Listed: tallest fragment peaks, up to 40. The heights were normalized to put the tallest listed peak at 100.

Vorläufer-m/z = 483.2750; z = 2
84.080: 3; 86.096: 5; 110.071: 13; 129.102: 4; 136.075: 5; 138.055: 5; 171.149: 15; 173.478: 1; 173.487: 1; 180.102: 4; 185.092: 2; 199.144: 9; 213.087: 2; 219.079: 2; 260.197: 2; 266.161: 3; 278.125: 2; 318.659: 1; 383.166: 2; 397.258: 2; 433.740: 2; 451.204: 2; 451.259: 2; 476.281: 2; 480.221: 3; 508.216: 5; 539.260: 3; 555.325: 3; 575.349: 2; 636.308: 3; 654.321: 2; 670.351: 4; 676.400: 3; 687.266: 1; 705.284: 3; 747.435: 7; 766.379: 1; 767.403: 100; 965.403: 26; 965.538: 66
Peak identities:
- 260.197: y2+ +KL
- 397.258: y3+ +H
- 555.325: y5+ +SA
- 670.351: y6+ +D
- 767.403: y7+ +P
- 433.740: y8++ +V
- 199.144: b2+ +VV
- 171.149: a2+
- 965.538: prec+
- 185.092: int. PD-CO
- 213.087: int. PD
- 266.161: int. HK
- 508.216: int. PDSAH
- 636.308: int. PDSAHK
- 84.080: immonium K-NH3
- 86.096: immonium L/I
- 110.071: immonium H
Peptide matches:
1. VVPDSAHKL: high
Modified residues: none
Molecular formula: C43H72N12O13
Calculated monoisotopic mass: 964.5342 Da
Precursor mass error: +1.3 ppm
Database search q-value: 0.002
Protein match: Splicing factor U2AF 65 kDa subunit (U2AF2, P26368)
Species: Homo sapiens
Measured neutral mass: 964.535 Da
Residues whose order the peaks leave open: S5-A6, K8-L9

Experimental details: Organism of origin: Homo sapiens. Conditions of this sample: run type: fraction series; strain: SK-N-MC expressing HLA-A*02:01; material: cells; health: Ewing sarcoma; treatment: untreated; extract: HLA class I peptides (bb7.2 immunoprecipitation); fraction: 2. Data were acquired on peptides that had not been treated with a protease. Acquired on Orbitrap Fusion.